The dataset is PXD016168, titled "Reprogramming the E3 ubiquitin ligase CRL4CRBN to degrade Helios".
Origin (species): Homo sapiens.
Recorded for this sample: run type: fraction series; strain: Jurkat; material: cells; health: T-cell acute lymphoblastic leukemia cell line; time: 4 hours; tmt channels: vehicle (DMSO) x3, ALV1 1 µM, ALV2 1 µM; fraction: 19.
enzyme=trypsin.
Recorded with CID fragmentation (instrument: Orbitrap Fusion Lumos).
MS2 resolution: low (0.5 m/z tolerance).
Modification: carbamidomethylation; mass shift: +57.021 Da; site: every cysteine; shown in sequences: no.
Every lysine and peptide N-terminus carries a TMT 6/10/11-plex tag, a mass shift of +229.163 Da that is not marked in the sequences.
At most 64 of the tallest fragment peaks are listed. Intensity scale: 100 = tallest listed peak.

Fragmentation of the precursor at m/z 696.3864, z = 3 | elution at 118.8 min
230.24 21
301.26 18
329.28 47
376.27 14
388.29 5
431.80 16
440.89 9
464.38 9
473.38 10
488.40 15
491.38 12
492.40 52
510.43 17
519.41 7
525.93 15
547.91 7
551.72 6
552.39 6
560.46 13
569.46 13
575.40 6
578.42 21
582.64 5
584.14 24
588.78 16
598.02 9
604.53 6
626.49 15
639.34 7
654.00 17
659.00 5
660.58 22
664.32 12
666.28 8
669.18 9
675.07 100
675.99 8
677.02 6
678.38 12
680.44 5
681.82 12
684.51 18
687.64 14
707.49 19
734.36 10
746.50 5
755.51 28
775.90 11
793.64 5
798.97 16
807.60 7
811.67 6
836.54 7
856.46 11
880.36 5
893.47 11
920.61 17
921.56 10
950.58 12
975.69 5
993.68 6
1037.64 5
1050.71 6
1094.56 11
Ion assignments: 376.27: y1, 440.89: b6++, 473.38: y2-H2O, 491.38: y2, 510.43: y8-H2O++, 519.41: y8++, 525.93: b8++, 547.91: y9++, 560.46: y3-H2O or b9-H2O++, 569.46: b9++, 575.40: b3-H2O, 578.42: y3, 582.64: y15+++, 598.02: b10++, 604.53: y10++, 626.49: b11++, 680.44: b4, 707.49: y4, 746.50: b13-H2O++, 755.51: b13++, 793.64: b5, 798.97: b14++, 836.54: y5, 856.46: b15++, 893.47: y6, 950.58: y7, 975.69: b7-H2O, 993.68: b7, 1037.64: y8, 1050.71: b8, 1094.56: y9
Likeliest peptide: LHLSLSLGSGGEESDK [high]
Modifications: only the fixed ones
Elemental formula: C84[13C]8H153N21[15N]2O31
Matched intensity: 37%
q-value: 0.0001
Protein match: Intermembrane lipid transfer protein VPS13C (VPS13C, Q709C8)
Position in protein: 3335-3350
Observed mass: 2086.137 Da